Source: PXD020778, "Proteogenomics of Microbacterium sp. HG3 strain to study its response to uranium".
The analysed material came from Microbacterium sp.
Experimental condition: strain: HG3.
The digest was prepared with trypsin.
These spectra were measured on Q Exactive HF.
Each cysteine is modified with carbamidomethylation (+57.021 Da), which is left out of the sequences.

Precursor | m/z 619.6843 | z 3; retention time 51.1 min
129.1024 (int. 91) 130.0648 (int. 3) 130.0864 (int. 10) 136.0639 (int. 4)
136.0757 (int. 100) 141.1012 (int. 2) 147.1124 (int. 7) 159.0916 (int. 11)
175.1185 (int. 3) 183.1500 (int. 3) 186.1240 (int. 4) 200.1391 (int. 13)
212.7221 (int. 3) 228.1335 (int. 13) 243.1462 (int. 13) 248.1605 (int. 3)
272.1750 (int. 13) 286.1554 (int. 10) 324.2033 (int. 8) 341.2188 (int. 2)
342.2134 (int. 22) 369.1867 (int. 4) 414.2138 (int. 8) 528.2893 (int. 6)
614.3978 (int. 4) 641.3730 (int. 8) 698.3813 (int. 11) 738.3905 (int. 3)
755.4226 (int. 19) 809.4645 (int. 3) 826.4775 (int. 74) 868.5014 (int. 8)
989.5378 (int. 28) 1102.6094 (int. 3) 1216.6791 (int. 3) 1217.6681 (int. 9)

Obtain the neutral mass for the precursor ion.
1856.031 Da, the result of (m/z minus 1.00728) times 3.

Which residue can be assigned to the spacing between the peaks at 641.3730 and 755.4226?
The gap comes to 114.0496. The residue that fits is asparagine (N), residue mass 114.0429.

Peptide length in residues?
Its length is 16 residues.

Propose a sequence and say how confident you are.
GGKVWINIYPDRPLTK [99%]

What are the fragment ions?
y1 (147.1124), y2 (248.1605), y5 (614.3978), y7 (826.4775), y8 (989.5378), y9 (1102.6094), y10 (1216.6791), b3 (243.1462), b4 (342.2134), b5 (528.2893), b6 (641.3730), b7 (755.4226), b8 (868.5014), y1-H2O (129.1024), y1-NH3 (130.0864), y7-NH3 (809.4645), b4-H2O (324.2033), b7-NH3 (738.3905), internal GK (186.1240), internal IN-CO (200.1391), internal IN (228.1335), internal VW (286.1554), internal INI (341.2188), internal PDR (369.1867), internal WIN (414.2138), imm Y (136.0757), imm W (159.0916)

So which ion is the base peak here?
m/z 136.0757 is identified as imm Y, representing the immonium ion of tyrosine.

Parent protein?
Large ribosomal subunit protein uL16 (rplP, A0A4Y3QIN6, Microbacterium testaceum), residues 61 to 76 (shared; other genes: 1).

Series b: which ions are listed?
b3, b4, b5, b6, b7 and b8.